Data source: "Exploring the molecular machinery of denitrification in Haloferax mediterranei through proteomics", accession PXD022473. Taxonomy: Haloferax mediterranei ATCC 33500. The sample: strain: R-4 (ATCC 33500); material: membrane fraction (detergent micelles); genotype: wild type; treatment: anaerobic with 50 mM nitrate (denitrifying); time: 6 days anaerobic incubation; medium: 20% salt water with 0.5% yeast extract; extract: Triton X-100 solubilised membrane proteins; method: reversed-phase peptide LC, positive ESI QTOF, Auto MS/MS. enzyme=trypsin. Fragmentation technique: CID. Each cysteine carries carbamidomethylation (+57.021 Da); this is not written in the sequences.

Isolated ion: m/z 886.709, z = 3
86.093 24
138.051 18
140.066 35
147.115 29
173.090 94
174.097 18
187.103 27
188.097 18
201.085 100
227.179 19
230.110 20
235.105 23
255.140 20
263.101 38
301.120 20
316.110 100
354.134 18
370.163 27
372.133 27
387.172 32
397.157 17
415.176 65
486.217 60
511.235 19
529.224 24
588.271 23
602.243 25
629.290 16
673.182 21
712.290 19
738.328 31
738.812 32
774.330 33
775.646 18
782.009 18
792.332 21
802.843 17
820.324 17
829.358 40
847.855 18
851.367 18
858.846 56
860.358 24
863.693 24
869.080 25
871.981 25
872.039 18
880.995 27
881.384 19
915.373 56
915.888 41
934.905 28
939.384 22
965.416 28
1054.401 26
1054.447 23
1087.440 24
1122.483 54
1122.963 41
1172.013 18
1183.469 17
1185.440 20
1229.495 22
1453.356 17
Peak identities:
147.12  y1+ +K
792.33  y8+
1054.45  y10+ +DF
1183.47  y11+ +E
858.85  y16++
915.37  y17++ +L
1122.48  y21++
1172.01  y22++ +V
201.09  b2+ +AE
316.11  b3+ +D
415.18  b4+ +V
486.22  b5+ +A
829.36  b8+ +DEV
774.33  y8-H2O+
712.29  b7-H2O+
173.09  a2+
235.11  internal DF-CO
263.10  internal DF
Suggested sequence: AEDVADEVLGPDELEDFGDDTDAAK with a sodium ion in place of a proton (+21.982 Da); the site is not settled
Assignment confidence: 40%
Lower-ranked matches: none